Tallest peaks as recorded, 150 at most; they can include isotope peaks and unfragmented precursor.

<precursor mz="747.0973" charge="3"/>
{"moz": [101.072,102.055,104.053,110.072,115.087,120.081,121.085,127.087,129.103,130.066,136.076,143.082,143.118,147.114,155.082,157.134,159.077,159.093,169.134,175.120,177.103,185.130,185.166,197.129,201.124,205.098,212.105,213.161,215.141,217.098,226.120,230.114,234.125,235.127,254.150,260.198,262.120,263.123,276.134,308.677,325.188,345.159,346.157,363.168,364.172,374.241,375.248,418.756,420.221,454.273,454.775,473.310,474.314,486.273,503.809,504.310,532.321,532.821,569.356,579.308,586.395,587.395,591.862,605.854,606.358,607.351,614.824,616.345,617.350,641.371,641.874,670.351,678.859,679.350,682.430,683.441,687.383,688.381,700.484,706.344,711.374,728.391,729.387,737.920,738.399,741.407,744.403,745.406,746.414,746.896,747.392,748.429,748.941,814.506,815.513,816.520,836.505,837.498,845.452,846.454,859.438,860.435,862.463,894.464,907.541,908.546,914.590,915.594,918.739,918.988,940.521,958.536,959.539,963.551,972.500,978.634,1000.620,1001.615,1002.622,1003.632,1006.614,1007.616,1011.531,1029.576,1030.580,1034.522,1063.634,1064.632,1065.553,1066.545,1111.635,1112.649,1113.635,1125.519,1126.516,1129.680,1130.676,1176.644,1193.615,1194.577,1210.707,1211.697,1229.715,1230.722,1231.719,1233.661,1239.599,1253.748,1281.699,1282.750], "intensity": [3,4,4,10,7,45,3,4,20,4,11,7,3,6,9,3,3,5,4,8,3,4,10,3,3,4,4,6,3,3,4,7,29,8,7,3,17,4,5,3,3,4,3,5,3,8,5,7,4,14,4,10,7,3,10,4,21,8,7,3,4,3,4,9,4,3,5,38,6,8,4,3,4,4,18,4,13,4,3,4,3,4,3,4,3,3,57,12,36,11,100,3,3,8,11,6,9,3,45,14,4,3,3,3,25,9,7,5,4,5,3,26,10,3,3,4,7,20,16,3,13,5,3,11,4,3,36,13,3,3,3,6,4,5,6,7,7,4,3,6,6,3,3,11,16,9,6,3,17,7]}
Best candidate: RLLADLPGAVGFALTGAPVSGTR (0.99)
Mods: none
Cleavages seen: 13 of 22
From protein: UDP-N-acetylmuramoyl-L-alanyl-D-glutamate--2,6-diaminopimelate ligase (murE, Q728U3)
Taxon: Nitratidesulfovibrio vulgaris
Precursor neutral mass: 2238.270 Da
Order not fixed by the main ion series: R1-L6, P7-G8, P18-V19, S20-T22
Interpreted peaks:
  120.081 F immonium
  121.085 F immonium isotope
  127.087 b2-NH3++
  155.082 PG internal
  157.134 LA-CO internal
  159.077 TG internal
  169.134 PV-CO internal
  175.120 y1+
  177.103 GF-CO internal
  185.130 LA internal
  197.129 PV internal
  205.098 GF internal
  212.105 TGA-H2O internal
  215.141 LT internal
  226.120 PGA internal
  230.114 TGA internal
  276.134 GFA internal
  308.677 y6++
  325.188 PGAV internal
  418.756 b8++
  420.221 y4+
  454.273 b9++
  454.775 b9++ isotope
  503.809 b10++
  504.310 b10++ isotope
  532.321 b11++
  532.821 b11++ isotope
  605.854 b12++
  606.358 b12++ isotope
  616.345 y6+
  617.350 y6+ isotope
  641.371 b13++
  641.874 b13++ isotope
  670.351 y7-NH3+
  682.430 b6+
  687.383 y7+
  688.381 y7+ isotope
  744.403 y8+
  745.406 y8+ isotope
  836.505 b8+
  845.452 y9+
  846.454 y9+ isotope
  907.541 b9+
  908.546 b9+ isotope
  940.521 y10-H2O+
  958.536 y10+
  959.539 y10+ isotope
  1006.614 b10+
  1007.616 b10+ isotope
  1029.576 y11+
  1030.580 y11+ isotope
  1063.634 b11+
  1064.632 b11+ isotope
  1176.644 y12+
  1210.707 b12+
  1233.661 y13+
Apparently also in the isolation window: NFTQSVDLIVNLK, charge 2, m/z 745.92; its peaks: y1+ 147.114, y2+ 260.198, b2+ 262.120, b3+ 363.168, y3+ 374.241, y4+ 473.310, y5+ 586.395, y7+ 814.506, y11+ 1229.715

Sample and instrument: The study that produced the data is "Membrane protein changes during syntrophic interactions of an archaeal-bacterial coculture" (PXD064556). Organisms in this study: Nitratidesulfovibrio vulgaris str. Hildenborough and Methanococcus maripaludis S2. The study examines how membrane proteins change when the methanogenic archaeon Methanococcus maripaludis grows in syntrophic coculture with the bacterium Desulfovibrio vulgaris. Monocultures of each partner and cocultures were grown anaerobically in CCMA medium to stationary phase, in 5 biological replicates each, and analysed by label-free proteomics. Sample conditions: material: whole cells; medium: CCMA medium, anaerobic, 37 °C; time: stationary phase. Proteins were digested with trypsin. Instrument used: Orbitrap Exploris 480. Fragmentation used: HCD.